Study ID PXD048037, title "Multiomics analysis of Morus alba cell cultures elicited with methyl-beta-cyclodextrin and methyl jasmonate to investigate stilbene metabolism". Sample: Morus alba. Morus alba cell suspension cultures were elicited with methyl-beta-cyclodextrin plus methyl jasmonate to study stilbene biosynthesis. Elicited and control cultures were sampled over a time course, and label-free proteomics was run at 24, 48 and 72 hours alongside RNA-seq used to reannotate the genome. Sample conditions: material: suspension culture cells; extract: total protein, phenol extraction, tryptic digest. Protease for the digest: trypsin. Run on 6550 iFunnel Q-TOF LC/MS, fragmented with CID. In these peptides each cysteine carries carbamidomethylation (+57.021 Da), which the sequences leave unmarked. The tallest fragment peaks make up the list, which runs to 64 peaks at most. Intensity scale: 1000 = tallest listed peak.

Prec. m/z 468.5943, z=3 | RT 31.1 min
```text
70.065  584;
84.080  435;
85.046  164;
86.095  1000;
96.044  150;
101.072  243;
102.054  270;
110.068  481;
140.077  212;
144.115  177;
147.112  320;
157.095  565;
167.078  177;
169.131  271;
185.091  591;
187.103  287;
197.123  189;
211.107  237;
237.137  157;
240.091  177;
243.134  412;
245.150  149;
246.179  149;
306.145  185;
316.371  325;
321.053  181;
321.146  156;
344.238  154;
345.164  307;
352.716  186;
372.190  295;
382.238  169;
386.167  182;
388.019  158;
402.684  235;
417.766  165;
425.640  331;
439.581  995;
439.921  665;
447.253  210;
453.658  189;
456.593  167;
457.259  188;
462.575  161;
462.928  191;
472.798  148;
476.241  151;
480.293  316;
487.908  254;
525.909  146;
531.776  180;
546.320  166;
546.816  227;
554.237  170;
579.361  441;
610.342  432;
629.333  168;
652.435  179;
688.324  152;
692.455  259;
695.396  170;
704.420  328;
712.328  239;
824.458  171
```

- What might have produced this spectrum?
  SPEGAQAALVHPVK, probability 99%

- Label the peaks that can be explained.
  immonium L/I 86.095, y13 3+ 439.581, b2 185.091, immonium P 70.065, a2 157.095, y5 579.361, immonium K-NH3 84.080, y12 2+ 610.342, y1 147.112, y4 480.293, immonium E 102.054, y6 692.455, immonium Q 101.072, b8 712.328, internal-EGAQ 386.167, y7 2+ 382.238, b13 2+ 629.333, y8 2+ 417.766, y2 246.179